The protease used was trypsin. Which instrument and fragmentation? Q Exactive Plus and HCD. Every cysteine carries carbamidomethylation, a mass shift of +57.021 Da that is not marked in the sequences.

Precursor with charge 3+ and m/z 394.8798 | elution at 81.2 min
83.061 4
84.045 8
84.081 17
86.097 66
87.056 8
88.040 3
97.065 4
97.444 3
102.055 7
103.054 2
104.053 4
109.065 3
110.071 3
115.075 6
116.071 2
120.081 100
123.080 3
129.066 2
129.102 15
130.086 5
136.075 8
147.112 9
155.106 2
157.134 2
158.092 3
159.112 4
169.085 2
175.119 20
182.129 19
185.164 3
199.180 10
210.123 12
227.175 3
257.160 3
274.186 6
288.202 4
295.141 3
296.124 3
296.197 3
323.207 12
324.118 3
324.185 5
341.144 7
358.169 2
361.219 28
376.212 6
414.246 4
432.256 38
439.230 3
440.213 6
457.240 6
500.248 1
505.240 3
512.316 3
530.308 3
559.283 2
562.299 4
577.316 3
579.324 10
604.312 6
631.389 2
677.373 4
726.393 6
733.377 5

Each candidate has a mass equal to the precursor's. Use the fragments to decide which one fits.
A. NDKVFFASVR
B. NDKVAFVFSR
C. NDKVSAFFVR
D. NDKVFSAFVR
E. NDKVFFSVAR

A

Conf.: firm, 99%
Assignments: immonium K-NH3 = 84.081 | a1 = 87.056 | immonium D = 88.040 | immonium F = 120.081 | y1-NH3 = 158.092 | y1 = 175.119 | y2-NH3 = 257.160 | y2 = 274.186 | internal FF = 295.141 | b3-NH3 = 341.144 | b3 = 358.169 | y3 = 361.219 | y4-H2O = 414.246 | y4 = 432.256 | b4-H2O = 439.230 | b4-NH3 = 440.213 | b4 = 457.240 | y5-NH3 = 562.299 | y5 = 579.324 | b5 = 604.312 | y6 = 726.393